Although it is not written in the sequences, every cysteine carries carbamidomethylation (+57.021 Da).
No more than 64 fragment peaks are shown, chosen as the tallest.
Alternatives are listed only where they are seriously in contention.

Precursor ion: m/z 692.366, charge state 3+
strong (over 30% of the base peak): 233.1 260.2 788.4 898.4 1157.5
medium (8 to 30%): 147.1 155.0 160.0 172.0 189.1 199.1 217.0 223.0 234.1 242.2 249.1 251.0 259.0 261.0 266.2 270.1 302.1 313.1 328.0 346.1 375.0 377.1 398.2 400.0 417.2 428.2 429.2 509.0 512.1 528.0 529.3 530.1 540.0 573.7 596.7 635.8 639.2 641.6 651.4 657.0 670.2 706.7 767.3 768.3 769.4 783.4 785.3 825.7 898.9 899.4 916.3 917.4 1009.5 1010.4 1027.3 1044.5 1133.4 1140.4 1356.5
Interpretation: FLQASEELLQQHYIDLK (confidence 0.99)
Chemical formula: C95H147N23O29
Explained intensity: 33%
Cleavages seen: 9 of 16
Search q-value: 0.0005
Neutral mass: 2074.076 Da
Assignments:
147.1 → y1+ +K
260.2 → y2+ +L
375.0 → y3+ +D
651.4 → y5+ +YI
788.4 → y6+ +H
916.3 → y7+ +Q
1044.5 → y8+ +Q
1157.5 → y9+ +L
635.8 → y10++ +L
242.2 → y2-H2O+
529.3 → b5-H2O+
233.1 → a2+

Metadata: Cleaved with trypsin. Tandem mass spectra were obtained by HCD. Low-resolution MS/MS; allow 0.5 m/z on fragment masses.